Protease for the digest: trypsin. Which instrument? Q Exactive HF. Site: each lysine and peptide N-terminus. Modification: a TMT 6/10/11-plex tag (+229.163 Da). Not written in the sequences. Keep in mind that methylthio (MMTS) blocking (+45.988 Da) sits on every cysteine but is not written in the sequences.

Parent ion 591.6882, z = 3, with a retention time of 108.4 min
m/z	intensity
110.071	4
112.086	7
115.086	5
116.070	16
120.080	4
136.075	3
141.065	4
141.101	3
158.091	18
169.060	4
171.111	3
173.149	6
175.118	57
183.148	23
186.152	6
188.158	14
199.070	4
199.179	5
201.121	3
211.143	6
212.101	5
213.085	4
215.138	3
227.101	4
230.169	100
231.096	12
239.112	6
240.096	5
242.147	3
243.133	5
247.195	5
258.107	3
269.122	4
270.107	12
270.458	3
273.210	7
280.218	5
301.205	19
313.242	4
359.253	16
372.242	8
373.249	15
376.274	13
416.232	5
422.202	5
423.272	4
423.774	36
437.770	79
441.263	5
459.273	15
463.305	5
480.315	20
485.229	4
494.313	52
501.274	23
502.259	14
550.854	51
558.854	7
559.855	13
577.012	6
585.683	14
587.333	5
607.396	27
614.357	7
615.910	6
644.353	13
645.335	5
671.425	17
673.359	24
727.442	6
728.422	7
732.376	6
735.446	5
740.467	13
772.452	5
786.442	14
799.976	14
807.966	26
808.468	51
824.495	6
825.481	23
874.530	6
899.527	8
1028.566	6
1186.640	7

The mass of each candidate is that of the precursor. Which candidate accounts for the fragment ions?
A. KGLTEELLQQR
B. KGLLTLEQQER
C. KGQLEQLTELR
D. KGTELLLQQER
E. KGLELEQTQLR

D, that is, KGTELLLQQER. A count of matched b and y ions gives 5 for A, 6 for B, 3 for C, 14 for D and 3 for E.

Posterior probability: 99%
Peak annotations: 112.086 Imm-R-NH3, 158.091 y1-NH3, 175.118 y1, 230.169 tag ion, 373.249 b3²⁺, 437.770 b4²⁺, 441.263 y7-H2O²⁺, 494.313 b5²⁺, 550.854 b6²⁺, 585.683 prec-H2O³⁺, 607.396 b7²⁺, 671.425 b8²⁺, 673.359 y5, 786.442 y6, 799.976 b10²⁺, 874.530 b4, 899.527 y7, 1028.566 y8, 1186.640 y10